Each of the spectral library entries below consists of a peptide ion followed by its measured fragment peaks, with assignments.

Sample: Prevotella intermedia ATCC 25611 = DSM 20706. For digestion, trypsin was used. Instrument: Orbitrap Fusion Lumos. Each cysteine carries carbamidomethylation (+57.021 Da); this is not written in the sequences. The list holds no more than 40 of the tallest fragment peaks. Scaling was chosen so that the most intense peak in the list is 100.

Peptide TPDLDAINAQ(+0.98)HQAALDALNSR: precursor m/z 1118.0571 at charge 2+
171.112[12] a(2)
175.118[16] y(1)
213.086[12] PD internal
314.134[25] b(3)
326.170[12] PDL internal
376.193[14] y(3)
441.197[27] PDLD internal
489.276[11] y(4)
512.235[16] PDLDA internal
524.235[9] b(5)-18
542.245[29] b(5)
560.314[100] y(5)
595.271[19] b(6)-18
613.283[32] b(6)
675.341[24] y(6)
698.367[13] a(7)
726.363[9] b(7)
755.374[10] y(14)^2+
788.425[18] y(7)
847.432[11] y(16)^2+
859.461[32] y(8)
930.498[55] y(9)
961.492[19] y(18)^2+
1010.493[10] y(19)-17^2+
1019.003[14] y(19)^2+
1041.531[12] y(10)-17
1058.555[49] y(10)
1067.532[9] y(20)^2+
1109.043[9] p-18^2+
1109.542[18] p-17^2+
1195.613[60] y(11)
1306.641[10] y(12)-18
1324.657[38] y(12)
1394.717[10]
1395.697[35] y(13)
1492.713[12] y(14)-17
1509.738[62] y(14)
1622.825[18] y(15)
1693.859[13] y(16)
1809.881[11]
Match confidence: 98%